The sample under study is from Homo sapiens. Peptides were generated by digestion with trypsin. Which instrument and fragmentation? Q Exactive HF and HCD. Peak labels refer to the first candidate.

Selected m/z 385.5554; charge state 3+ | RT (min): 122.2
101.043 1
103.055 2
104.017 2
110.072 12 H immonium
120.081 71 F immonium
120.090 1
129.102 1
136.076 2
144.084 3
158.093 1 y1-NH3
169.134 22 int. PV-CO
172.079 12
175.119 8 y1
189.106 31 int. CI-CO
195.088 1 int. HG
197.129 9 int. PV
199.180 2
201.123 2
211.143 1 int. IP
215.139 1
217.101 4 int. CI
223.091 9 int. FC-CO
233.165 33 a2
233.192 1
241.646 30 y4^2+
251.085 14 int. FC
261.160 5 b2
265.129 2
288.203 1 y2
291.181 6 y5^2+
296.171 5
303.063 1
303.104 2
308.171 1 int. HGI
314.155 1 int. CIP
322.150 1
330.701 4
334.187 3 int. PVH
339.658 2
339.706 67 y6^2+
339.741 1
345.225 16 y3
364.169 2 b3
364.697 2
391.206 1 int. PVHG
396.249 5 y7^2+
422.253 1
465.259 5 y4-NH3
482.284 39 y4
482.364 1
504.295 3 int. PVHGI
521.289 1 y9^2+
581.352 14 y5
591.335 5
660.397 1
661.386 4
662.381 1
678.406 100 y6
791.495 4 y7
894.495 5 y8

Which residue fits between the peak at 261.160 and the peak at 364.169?
The spacing comes out at 103.009. That corresponds to cysteine (C), residue mass 103.009.

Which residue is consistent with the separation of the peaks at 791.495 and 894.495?
The gap amounts to 103.000; the matching residue is cysteine (C) at residue mass 103.009.

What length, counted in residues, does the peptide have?
Its length is 10 residues.

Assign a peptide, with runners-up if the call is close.
LFCIPVHGIR
P(correct): 99%

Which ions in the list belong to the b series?
b2 and b3.

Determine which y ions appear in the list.
y1, y2, y3, y4, y5, y6, y7, y8 and y9.

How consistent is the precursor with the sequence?
theoretical_mz=385.5549; error=+1.2 ppm.

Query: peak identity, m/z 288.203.
The peak at m/z 288.203 is assigned to y2, which represents the last 2 residues (IR), charge 1+.